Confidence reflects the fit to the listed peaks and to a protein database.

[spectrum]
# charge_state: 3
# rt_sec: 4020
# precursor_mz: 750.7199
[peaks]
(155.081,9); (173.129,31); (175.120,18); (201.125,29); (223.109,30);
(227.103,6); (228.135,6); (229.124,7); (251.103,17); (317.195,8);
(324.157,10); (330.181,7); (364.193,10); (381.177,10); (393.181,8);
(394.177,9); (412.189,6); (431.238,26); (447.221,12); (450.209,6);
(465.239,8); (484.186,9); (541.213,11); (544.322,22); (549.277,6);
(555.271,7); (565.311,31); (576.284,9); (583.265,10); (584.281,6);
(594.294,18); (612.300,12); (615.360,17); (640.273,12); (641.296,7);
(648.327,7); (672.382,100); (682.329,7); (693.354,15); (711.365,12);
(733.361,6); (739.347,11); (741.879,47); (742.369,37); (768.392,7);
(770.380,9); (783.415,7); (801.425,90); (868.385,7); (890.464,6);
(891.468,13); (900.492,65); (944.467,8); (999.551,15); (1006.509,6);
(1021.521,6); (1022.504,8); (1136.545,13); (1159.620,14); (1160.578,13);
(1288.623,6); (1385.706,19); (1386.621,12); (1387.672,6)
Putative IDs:
1. TVYTFVGPPEC[+57.0215]VVEGALNAAR (0.99)
Theoretical neutral mass: 2249.1151 Da
Mass error: +10.1 ppm
Explained intensity: 67%
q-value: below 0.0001
Observed mass: 2249.138 Da
Ion assignments: 672.38 [y7], 801.43 [y8], 900.49 [y9], 741.88 [y14(2+)], 173.13 [a2], 201.13 [b2], 431.24 [y4], 544.32 [y5], 1385.71 [y13], 594.29 [b5-18], 175.12 [y1], 615.36 [y6], 693.35 [y13(2+)], 999.55 [y10], 711.37 [b6], 612.30 [b5], 447.22 [b4-18], 364.19 [b3], 324.16 [int PPE], 381.18 [int GPPE], 394.18 [int YTF-18], 484.19 [int PPEC[+57.0215]], 770.38 [y15(2+)], 155.08 [int GP], 317.20 [y3], 465.24 [b4], 768.39 [b7], 783.42 [y8-18], 682.33 [int PPEC[+57.0215]VV], 733.36 [y14-17(2+)], 412.19 [int YTF], 227.10 [int PE], 228.14 [int LN], 1288.62 [y12]

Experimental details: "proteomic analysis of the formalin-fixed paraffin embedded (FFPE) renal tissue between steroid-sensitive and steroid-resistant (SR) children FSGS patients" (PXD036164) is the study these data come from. The sample was obtained from Homo sapiens. The sample: material: kidney biopsy, formalin-fixed paraffin-embedded; clinical group: focal segmental glomerulosclerosis (children). Digestion enzyme: trypsin. Setup: Q Exactive HF, HCD.